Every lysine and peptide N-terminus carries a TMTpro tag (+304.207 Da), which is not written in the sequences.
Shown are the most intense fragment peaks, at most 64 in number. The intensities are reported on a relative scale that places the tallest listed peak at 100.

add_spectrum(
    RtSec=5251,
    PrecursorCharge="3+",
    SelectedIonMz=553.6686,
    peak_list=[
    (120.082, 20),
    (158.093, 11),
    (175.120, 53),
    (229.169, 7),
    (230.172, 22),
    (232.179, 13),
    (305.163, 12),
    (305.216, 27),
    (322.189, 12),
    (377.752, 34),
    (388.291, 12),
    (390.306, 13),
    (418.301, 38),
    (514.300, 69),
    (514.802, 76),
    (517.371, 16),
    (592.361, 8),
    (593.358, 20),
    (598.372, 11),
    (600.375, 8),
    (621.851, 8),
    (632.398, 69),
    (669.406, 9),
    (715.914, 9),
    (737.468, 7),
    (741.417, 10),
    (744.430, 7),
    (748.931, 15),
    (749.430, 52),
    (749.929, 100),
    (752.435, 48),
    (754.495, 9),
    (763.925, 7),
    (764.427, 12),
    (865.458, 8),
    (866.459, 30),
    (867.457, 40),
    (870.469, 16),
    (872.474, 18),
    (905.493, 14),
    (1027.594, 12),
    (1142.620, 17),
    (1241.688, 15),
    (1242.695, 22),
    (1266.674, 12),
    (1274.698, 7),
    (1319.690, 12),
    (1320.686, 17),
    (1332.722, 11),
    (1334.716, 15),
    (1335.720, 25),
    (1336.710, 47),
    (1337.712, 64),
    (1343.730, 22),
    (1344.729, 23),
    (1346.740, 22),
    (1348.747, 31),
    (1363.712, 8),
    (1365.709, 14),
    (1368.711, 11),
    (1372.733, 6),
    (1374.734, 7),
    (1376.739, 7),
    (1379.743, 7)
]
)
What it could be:
1. LVDTGDKFR (prob. 99%)
Error: +11.5 ppm
Share of listed intensity explained: 43%
Bonds covered: 6 of 8
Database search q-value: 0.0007
Protein match: Spectrin beta chain, non-erythrocytic 1 (Sptbn1, Q62261)
Taxon: Mus musculus
Residues whose order the peaks leave open: T4-D6
Labelled peaks:
175.12  y1+
322.19  y2+
754.50  y3+
377.75  y3++
1027.59  y6+
514.30  y6++
1142.62  y7+
1241.69  y8+
418.30  b1+
517.37  b2+
632.40  b3+
905.49  b6+
669.41  b7++
158.09  y1-NH3+
305.16  y2-NH3+
737.47  y3-NH3+
390.31  a1+
752.44  internal GDKF
120.08  imm F
305.22  cleaved tag
514.80  y6++ 13C
1242.70  y8+ 13C

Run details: Sample organism: Mus musculus. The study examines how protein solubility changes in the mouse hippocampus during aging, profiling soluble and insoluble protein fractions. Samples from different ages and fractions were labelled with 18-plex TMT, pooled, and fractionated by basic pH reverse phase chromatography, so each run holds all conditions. Sample conditions: run type: fraction series; material: hippocampus; fraction: 8. The digesting enzyme was trypsin. The fragmentation method was HCD, and the measurements were made on Orbitrap Exploris 480.